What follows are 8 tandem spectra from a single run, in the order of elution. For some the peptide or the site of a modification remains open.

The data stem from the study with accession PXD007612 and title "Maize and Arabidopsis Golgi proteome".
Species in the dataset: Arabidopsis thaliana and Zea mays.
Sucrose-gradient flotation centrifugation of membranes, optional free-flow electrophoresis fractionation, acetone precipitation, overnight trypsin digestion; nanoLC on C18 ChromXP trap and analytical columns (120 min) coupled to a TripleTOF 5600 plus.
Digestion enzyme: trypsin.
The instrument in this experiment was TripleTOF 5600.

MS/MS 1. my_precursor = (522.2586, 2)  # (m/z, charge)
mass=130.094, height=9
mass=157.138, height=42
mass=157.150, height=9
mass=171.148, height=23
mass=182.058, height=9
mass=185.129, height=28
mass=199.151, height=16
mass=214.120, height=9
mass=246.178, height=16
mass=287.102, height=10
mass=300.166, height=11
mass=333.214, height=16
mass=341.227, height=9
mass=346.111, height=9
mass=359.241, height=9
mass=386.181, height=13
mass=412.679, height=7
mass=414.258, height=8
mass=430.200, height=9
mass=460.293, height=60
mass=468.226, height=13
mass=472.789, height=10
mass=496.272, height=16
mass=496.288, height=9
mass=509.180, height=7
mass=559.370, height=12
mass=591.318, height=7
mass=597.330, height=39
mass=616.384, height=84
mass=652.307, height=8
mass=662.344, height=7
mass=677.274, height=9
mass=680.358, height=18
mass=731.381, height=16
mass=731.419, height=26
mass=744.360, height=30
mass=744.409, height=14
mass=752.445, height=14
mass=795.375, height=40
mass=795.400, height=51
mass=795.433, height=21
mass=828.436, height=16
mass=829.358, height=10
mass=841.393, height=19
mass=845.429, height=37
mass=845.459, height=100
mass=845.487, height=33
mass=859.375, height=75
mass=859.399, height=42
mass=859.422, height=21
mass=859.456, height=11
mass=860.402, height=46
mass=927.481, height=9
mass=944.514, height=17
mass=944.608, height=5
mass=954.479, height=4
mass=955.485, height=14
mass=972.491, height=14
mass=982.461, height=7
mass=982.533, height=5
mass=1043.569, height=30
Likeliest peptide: ALDM[+15.9949]TYSVK, 0.95
Chemical formula: C45H74N10O16S
Intensity explained: 30%
Backbone bonds with an ion: 7 of 8
Identified fragments:
y7 859.375
y7-CH4SO 795.400
a2 157.138
y5 597.330
y6 744.360
b2 185.129
y7-H2O 841.393
y6-CH4SO 680.358
y3 333.214
y4 496.272
y2 246.178
y8 972.491
b3 300.166
y7²⁺ 430.200
y8-H2O 954.479

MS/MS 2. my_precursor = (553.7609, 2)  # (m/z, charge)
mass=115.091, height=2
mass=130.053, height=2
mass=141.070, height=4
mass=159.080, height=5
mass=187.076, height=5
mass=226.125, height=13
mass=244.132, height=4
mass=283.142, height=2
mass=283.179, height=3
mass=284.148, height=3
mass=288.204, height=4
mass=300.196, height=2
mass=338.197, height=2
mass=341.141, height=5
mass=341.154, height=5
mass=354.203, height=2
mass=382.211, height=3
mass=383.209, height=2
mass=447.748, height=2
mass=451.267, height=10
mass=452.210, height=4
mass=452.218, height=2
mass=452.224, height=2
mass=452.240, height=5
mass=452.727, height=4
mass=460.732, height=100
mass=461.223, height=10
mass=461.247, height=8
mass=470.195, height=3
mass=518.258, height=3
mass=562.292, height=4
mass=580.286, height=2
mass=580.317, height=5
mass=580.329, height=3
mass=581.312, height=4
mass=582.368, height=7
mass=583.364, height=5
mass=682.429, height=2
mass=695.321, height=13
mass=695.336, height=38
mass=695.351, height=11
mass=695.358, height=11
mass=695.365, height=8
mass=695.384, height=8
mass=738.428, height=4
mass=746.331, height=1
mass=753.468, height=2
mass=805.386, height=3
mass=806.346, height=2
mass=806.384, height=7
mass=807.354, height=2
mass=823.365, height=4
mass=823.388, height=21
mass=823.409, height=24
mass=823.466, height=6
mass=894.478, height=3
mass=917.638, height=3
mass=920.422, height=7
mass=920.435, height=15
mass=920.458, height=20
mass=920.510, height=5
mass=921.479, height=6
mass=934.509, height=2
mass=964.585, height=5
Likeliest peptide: ADPQDEYLR, 0.98
Chemical formula: C47H71N13O18
Intensity explained: 52%
Backbone bonds with an ion: 7 of 8
Identified fragments:
y7²⁺ 460.732
y5 695.336
y6 823.388
y7 920.458
internal-PQ 226.125
y3 451.267
y6-NH3 806.384
internal-DPQ 341.154
y4 580.317
b2 187.076
a2 159.080
y2 288.204
y7-NH3²⁺ 452.210
y4-H2O 562.292
y6-H2O 805.386
internal-PQDE 470.195
y8²⁺ 518.258

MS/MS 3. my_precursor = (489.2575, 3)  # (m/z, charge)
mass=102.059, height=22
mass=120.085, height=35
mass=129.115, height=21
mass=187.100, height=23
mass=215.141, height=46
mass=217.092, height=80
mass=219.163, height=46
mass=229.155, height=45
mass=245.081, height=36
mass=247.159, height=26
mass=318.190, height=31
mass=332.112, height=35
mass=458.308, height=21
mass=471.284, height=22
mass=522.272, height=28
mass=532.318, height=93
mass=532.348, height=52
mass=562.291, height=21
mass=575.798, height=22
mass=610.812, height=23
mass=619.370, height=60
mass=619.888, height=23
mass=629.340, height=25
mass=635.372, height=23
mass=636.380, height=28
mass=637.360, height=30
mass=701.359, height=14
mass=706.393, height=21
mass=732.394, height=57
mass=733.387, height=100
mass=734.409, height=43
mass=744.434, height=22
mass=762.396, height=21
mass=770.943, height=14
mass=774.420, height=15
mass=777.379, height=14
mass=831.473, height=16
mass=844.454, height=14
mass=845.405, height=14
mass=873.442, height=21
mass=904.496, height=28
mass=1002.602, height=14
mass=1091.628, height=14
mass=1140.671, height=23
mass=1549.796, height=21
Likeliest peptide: none found

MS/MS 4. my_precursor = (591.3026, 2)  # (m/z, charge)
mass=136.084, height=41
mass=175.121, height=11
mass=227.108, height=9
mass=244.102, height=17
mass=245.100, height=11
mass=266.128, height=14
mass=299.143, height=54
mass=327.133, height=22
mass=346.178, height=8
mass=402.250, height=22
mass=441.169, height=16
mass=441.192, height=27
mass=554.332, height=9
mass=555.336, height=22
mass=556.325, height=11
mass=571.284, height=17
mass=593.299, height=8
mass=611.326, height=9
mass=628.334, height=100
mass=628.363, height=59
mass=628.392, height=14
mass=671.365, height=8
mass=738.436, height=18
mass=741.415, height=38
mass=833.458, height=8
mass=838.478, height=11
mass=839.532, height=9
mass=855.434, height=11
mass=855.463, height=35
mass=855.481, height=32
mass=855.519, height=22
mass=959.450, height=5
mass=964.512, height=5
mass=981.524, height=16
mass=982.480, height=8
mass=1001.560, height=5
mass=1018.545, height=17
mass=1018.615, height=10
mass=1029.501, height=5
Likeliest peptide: YYNLPEVQR, 0.95
Chemical formula: C54H80N14O16
Intensity explained: 42%
Backbone bonds with an ion: 6 of 8
Identified fragments:
y5 628.334
a2 299.143
y6 741.415
y7 855.463
y3 402.250
b2 327.133
y8 1018.545
b3 441.169
y1 175.121
y5-NH3 611.326

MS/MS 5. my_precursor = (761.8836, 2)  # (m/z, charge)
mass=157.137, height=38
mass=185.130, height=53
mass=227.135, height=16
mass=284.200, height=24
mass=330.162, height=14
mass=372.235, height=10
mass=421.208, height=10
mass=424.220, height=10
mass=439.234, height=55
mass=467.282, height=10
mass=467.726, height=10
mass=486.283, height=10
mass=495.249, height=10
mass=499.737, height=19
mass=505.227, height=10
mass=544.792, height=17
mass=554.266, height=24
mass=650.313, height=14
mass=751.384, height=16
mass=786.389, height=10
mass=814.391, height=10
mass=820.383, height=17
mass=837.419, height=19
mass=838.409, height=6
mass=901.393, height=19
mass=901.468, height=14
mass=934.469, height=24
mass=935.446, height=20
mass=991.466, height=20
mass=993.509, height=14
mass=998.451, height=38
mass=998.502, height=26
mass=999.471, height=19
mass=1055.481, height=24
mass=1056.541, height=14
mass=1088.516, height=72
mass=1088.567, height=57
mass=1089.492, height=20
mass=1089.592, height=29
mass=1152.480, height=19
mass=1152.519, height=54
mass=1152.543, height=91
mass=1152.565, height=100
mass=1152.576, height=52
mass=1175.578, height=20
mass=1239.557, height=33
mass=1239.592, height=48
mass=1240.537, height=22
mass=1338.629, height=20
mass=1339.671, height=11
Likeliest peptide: AIVSEYAVTGNDAGR, 0.65
Identified fragments:
b11-NH3 1088.516
y11 1152.519
b2 185.130
a2 157.137
y12 1239.557
b3 284.200
b9 934.469
y13 1338.629

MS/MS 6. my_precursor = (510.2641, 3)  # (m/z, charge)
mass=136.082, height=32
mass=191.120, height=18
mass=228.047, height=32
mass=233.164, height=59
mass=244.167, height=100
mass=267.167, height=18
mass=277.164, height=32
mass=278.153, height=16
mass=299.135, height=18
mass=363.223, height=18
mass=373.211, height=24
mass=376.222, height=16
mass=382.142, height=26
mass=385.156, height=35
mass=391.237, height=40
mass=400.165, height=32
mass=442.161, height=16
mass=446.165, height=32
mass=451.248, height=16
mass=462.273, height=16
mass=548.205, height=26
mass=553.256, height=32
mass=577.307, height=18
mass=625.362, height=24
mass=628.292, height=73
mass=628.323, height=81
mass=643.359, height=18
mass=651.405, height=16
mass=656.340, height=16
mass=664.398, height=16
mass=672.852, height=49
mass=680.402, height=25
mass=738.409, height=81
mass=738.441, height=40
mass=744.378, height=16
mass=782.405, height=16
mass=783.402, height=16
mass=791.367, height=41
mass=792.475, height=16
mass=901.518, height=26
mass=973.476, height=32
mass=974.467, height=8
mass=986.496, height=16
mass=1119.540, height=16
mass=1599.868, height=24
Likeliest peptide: SFKVYIYPDGDPK, 0.85
Chemical formula: C73H105N15O21
Intensity explained: 28%
Backbone bonds with an ion: 4 of 12
Identified fragments:
y2 244.167
b6 738.409
y6 628.292
y7 791.367
internal-KVY 391.237
internal-VYI 376.222
b7²⁺ 451.248
b4 462.273

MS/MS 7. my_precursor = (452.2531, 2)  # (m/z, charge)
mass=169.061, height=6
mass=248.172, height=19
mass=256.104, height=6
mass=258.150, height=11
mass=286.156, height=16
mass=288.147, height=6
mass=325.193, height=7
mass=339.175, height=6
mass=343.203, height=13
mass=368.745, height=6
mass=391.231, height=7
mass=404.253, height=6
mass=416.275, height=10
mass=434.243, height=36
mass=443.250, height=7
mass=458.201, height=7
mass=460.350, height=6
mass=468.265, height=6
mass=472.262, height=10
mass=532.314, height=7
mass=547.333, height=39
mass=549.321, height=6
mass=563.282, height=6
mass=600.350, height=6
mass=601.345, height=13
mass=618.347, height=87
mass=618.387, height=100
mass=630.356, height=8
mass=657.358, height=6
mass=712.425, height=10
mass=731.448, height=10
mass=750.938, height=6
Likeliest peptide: DGIAIWTK, 0.90
Chemical formula: C42H66N10O12
Intensity explained: 45%
Backbone bonds with an ion: 4 of 7
Identified fragments:
y5 618.347
y4 547.333
y3 434.243
y5-NH3 601.345
a3 258.150
internal-AIWT 472.262
y6 731.448
prec-H2O²⁺ 443.250
b4-H2O 339.175
y5-H2O 600.350

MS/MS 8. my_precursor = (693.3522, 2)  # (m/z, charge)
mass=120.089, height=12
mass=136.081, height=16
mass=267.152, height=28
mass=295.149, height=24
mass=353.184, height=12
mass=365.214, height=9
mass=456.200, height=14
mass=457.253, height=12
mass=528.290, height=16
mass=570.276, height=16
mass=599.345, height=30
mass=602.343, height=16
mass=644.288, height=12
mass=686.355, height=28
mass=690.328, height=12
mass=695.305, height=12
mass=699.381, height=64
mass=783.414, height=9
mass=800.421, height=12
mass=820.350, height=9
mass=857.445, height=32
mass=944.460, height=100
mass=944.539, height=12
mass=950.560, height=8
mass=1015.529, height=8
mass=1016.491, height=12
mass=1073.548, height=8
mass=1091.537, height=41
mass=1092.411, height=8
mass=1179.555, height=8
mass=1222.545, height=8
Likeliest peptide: FFFSGTPATPSAR, 0.95
Chemical formula: C65H92N16O18
Intensity explained: 55%
Backbone bonds with an ion: 6 of 12
Identified fragments:
y10 944.460
y7 699.381
y11 1091.537
y9 857.445
a2 267.152
b2 295.149
y6 602.343
y8 800.421
y8-NH3 783.414
y11-H2O 1073.548